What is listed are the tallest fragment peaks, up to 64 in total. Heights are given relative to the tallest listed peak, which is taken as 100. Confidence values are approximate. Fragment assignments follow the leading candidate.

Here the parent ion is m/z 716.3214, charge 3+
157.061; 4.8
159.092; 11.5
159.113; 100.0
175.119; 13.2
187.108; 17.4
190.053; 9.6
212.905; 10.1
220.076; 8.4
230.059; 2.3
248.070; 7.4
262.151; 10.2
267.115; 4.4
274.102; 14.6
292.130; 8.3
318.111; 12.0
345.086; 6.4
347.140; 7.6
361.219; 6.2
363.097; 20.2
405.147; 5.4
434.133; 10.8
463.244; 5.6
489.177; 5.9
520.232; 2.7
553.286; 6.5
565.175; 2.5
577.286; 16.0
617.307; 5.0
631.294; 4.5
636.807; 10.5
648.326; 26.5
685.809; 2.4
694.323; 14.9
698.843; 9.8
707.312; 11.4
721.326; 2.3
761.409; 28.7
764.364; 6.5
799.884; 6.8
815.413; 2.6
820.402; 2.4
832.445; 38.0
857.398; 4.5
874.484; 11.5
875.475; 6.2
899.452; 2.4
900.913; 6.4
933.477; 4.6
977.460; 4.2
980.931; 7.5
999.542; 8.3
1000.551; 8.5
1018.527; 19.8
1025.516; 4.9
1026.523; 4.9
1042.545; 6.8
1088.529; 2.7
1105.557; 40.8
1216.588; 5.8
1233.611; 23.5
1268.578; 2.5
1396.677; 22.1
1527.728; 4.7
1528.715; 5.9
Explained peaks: 159.092 -> imm W, 159.113 -> a2, 187.108 -> b2, 220.076 -> internal-C[+57.0215]S-CO, 230.059 -> internal-C[+57.0215]S-H2O, 248.070 -> internal-C[+57.0215]S, 274.102 -> internal-SDA, 292.130 -> internal-YQ, 318.111 -> internal-DAM, 345.086 -> internal-C[+57.0215]SD-H2O, 347.140 -> b3, 363.097 -> internal-C[+57.0215]SD, 405.147 -> internal-SDAM, 434.133 -> internal-C[+57.0215]SDA, 463.244 -> y3, 553.286 -> y9++, 577.286 -> y4, 617.307 -> y10++, 631.294 -> y5-NH3, 648.326 -> y5, 698.843 -> y11++, 761.409 -> y6, 764.364 -> y12++, 799.884 -> y13++, 815.413 -> y7-NH3, 832.445 -> y7, 857.398 -> y14++, 900.913 -> y15++, 980.931 -> y16++, 1018.527 -> y8, 1088.529 -> y9-NH3, 1105.557 -> y9, 1216.588 -> y10-NH3, 1233.611 -> y10, 1396.677 -> y11, 1527.728 -> y12
Best candidate: SVC[+57.0215]SDAMYQSWALANC[+57.0215]RK (99%)
Chemical formula: C89H139N27O29S3 | Theoretical neutral mass: 2145.9394 Da | Explained intensity: 74% | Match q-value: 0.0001 | Protein match: Uncharacterized protein (DPMN_176533, A0A9D4EAB5) | Protein positions: 100-117 | Protein's organism: Dreissena polymorpha | Residues the ladder does not order: S1-V2, C16-K18

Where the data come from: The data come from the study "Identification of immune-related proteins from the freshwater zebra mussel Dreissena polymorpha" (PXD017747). Species sampled: Dreissena polymorpha. Proteolytic enzyme: trypsin. Mass spectrometer: Q Exactive HF.